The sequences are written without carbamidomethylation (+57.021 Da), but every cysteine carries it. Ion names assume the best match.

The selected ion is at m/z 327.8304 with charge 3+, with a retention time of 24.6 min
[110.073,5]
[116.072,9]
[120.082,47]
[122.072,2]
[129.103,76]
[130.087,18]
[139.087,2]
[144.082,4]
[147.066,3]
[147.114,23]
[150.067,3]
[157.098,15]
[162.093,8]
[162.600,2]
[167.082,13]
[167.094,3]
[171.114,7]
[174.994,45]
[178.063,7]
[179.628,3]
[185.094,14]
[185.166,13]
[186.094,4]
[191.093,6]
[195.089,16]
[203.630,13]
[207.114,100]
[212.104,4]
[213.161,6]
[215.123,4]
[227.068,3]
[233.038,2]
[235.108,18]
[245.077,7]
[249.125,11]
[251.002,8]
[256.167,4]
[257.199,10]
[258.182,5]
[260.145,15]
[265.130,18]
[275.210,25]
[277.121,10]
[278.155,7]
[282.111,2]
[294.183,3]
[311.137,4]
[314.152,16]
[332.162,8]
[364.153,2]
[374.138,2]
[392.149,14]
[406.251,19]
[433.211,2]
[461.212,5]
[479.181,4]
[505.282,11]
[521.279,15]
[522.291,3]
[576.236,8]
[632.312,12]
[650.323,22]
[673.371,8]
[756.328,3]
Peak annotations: y1 (147.11) | y2 (275.21) | y3 (406.25) | y3++ (203.63) | y4 (521.28) | y5 (650.32) | b2 (185.09) | b3 (332.16) | b5 (576.24) | y1-H2O (129.10) | y1-NH3 (130.09) | y2-H2O (257.20) | y2-NH3 (258.18) | y5-H2O (632.31) | b2-H2O (167.08) | b3-H2O (314.15) | a2 (157.10) | int SFE (364.15) | int FED-H2O (374.14) | int FED (392.15) | int SFED (479.18) | immonium F (120.08)
Best match: PSFEDMKK
Match probability: 0.99
PTMs: none; Calculated mass: 980.4637 Da; Mass error: +5.7 ppm; Bonds covered: 6 of 7; Protein: Activin receptor type-1-like (ACVRL1, P37023); Protein positions: 433-440; Observed mass: 980.469 Da; Order not fixed by the main ion series: P1-S2

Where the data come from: The sample comes from Homo sapiens. Fragmentation: HCD.